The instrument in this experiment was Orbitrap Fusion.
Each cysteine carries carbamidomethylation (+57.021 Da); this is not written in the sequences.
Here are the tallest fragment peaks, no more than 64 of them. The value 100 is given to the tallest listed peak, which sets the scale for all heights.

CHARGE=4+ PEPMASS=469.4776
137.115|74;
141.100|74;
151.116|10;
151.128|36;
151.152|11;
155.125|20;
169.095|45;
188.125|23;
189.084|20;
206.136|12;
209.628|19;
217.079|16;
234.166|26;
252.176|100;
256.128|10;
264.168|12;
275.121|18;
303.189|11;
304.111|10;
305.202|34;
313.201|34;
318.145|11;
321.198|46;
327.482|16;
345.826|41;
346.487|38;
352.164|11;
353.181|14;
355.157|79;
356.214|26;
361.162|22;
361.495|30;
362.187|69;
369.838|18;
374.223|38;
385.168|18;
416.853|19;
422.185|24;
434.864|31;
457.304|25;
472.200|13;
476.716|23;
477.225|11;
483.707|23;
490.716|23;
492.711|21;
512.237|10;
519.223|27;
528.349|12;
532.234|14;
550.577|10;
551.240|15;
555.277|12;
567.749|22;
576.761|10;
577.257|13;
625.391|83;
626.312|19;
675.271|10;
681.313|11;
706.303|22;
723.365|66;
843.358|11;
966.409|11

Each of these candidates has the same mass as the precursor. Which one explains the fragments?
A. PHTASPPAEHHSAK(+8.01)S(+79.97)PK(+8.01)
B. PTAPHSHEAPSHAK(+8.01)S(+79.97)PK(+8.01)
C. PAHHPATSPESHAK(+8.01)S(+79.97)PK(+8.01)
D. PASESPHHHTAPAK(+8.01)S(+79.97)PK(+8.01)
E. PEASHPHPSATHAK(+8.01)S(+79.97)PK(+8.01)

Answer: D

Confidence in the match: 0.99
Ions assigned:
y1 155.125
y2 252.176
y4 555.277
y5 626.312
y6 723.365
y6++ 362.187
b2 169.095
b3 256.128
b4 385.168
b5 472.200
b7 706.303
b8 843.358
b8++ 422.185
b9++ 490.716
b9+++ 327.482
b10+++ 361.162
b11++ 576.761
y1-H2O 137.115
y2-H2O 234.166
y3-H3PO4 321.198
y4-H3PO4 457.304
y5-H3PO4 528.349
y6-H3PO4 625.391
y6-H3PO4++ 313.201
y6-H2O++ 353.181
b6-H2O 551.240
b10-H2O++ 532.234
b11-H2O++ 567.749
a2 141.100
int SE-CO 189.084
int SE 217.079
int HH 275.121
int K(+8.01)S(+79.97) 304.111
int PAK(+8.01) 305.202
int PHHHTA 681.313
b10+++ isotope 361.495
b11++ isotope 577.257